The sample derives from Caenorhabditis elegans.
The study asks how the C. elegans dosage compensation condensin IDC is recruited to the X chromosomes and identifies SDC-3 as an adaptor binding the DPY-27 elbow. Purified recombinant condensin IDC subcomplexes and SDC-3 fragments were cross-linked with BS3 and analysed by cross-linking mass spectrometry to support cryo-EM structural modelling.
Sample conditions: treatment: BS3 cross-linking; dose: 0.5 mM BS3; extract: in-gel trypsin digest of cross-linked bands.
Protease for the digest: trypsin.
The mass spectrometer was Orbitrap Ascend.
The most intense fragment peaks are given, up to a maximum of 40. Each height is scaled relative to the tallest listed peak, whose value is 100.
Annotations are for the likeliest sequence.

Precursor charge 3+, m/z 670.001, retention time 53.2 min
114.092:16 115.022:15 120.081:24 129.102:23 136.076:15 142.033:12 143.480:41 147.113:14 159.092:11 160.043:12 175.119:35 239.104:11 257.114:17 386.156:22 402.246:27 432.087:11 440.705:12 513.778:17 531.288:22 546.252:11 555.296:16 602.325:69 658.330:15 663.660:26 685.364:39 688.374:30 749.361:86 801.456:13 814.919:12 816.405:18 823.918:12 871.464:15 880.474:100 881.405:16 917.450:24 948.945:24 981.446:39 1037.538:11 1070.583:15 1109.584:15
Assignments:
- 175.119: y1
- 402.246: y3
- 440.705: y7(2+)
- 531.288: y4
- 546.252: y9-H2O(2+)
- 602.325: y5
- 685.364: y6-CH4SO
- 749.361: y6
- 816.405: y7-CH4SO
- 823.918: y14-H2O(2+)
- 917.450: y8-CH4SO
- 981.446: y8
Proposed peptide: VDELK[Carbamyl]GTLQTMM[Oxidation]AENIR
ID confidence: 60%
Could also be: [Carbamyl]-VDELKGTLQTMM[Oxidation]AENIR (25%)
The fragments leave the site open.